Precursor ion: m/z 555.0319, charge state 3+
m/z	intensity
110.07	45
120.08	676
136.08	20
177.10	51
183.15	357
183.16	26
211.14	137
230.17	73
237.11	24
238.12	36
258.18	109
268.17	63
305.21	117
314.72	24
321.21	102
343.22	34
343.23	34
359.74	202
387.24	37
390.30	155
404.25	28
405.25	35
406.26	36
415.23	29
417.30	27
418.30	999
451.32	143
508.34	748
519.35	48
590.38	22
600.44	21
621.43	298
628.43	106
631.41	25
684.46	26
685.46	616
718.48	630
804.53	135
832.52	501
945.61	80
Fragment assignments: y1 +K(tmtpro) (451.32), y2 +G (508.34), y3 +L (621.43), y4 +P (718.48), y4++ (359.74), b1 +(tmtpro)-I (418.30), b3 +PI (628.43), b4 +G (685.46), b5 +F (832.52), b6 +I (945.61), a1 (390.30), a3 (600.44), a5 (804.53), internal PI-CO (183.15), internal PI (211.14), internal PIG (268.17), internal PIGF (415.23), imm(F) (120.08), whole tag (305.21)
Top candidate: (tmtpro)-IPIGFIPLGK(tmtpro) (almost certain)
Modified residues: a TMTpro tag on the N-terminus and a TMTpro tag on K10 | Formula: C69[13C]14H137N13[15N]4O17 | Calculated mass: 1662.0729 Da | Precursor mass error: +0.6 ppm | Intensity explained: 87% | Cleavages seen: 8 of 9 | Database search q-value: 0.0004 | Species: Python bivittatus | Precursor neutral mass: 1662.074 Da | Stretches of unproven order: P2-I3

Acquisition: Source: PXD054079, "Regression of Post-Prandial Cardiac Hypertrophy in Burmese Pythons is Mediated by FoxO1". Species of origin: Python bivittatus. Recorded for this sample: material: heart ventricle tissue; mixed: pooled feeding timepoints (TMT multiplex). The digesting enzyme was trypsin. MS/MS acquired on Q Exactive HF-X. Processing: isotope clusters collapsed and converted to charge 1; other peaks left as measured.